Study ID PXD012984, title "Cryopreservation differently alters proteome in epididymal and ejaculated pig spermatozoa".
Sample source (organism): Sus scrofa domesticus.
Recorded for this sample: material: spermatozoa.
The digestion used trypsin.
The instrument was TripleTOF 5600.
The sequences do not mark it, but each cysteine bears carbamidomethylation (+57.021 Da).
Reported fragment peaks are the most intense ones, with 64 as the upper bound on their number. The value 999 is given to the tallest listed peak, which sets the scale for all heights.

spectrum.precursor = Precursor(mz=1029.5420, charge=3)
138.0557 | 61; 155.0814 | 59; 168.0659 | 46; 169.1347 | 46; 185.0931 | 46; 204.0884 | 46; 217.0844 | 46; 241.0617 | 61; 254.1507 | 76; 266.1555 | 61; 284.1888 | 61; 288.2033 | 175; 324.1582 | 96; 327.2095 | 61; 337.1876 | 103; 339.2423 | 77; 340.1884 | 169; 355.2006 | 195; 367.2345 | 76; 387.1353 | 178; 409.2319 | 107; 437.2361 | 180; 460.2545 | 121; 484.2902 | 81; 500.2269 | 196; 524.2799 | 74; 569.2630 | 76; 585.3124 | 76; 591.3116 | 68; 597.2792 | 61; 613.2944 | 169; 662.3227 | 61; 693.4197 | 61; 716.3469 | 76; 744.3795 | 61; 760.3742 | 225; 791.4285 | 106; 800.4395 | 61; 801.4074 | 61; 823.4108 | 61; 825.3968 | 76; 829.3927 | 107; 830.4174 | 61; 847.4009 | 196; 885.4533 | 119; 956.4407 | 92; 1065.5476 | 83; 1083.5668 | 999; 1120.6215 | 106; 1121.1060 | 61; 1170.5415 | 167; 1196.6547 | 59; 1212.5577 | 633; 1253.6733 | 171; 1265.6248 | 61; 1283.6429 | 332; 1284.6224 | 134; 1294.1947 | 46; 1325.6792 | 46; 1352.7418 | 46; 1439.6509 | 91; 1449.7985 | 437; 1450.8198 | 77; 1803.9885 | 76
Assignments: int PG (155.0814), int SP (185.0931), int PVG (254.1507), int PPE (324.1582), int PEL (340.1884), int PGLS (355.2006), int PVGI (367.2345), b(3) (387.1353), y(4) (484.2902), b(4) (500.2269), b(6) (760.3742), b(7)-H2O (829.3927), b(7) (847.4009), y(8) (885.4533), y(10)-H2O (1065.5476), y(10) (1083.5668), y(22)++ (1120.6215), b(10) (1170.5415), y(11) (1196.6547), y(12) (1253.6733), b(11)-H2O (1265.6248), b(11) (1283.6429), y(25)++ (1294.1947), y(13) (1352.7418), y(14) (1449.7985), y(18) (1803.9885)
Shortlist:
  CPELLFSPPEIPGLSPVGIPTMAAQSLHK [0.99]
PTMs: only the fixed ones | Elemental formula: C140H224N34O40S2 | Error: +2.0 ppm | Intensity explained: 55% | Bond coverage: 13 of 28 | Residues the ladder does not order: C1-E3, L5-F6, P8-E10, P12-S15, P20-T21, M22-Q25, S26-K29